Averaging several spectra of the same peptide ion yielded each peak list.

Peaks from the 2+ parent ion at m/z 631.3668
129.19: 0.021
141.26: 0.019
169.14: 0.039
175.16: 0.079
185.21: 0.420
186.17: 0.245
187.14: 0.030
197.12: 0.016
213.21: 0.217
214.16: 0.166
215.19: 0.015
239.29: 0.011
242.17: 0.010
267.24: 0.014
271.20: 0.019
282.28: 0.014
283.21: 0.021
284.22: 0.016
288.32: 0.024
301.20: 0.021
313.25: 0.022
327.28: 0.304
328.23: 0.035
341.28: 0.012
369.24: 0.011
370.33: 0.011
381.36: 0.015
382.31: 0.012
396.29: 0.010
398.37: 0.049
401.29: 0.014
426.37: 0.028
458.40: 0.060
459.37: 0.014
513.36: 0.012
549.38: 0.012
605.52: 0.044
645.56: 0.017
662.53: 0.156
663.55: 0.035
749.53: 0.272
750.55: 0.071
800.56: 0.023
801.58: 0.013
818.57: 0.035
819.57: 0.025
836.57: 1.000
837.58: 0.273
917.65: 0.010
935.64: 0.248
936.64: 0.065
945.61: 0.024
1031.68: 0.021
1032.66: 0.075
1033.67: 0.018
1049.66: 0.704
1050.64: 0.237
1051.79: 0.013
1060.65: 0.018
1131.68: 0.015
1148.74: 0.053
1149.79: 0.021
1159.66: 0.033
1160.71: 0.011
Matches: {"IVNVSSGFGLLR": "confident"}
Mods: none
Share of listed intensity explained: 81%
Stretches of unproven order: G9-L10
Annotated peaks: y8 = 836.57, y10 = 1049.66, a2 = 185.21, b3 = 327.28, y8 M+1 = 837.58, y7 = 749.53, y9 = 935.64, y10 M+1 = 1050.64, b2 = 213.21, y6 = 662.53, y1 = 175.16, y10-NH3 = 1032.66, y7 M+1 = 750.55, y9 M+1 = 936.64, y4 = 458.40, y11 = 1148.74, a4 = 398.37, y5 = 605.52, y6 M+1 = 663.55, y8-H2O = 818.57, b4 = 426.37, y2 = 288.32, y10-H2O = 1031.68, y11 M+1 = 1149.79, y10-NH3 M+1 = 1033.67, y4 M+1 = 459.37

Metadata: The sample material stems from Zea mays. Fragmentation used: HCD. Low-resolution MS/MS; allow 0.5 m/z on fragment masses.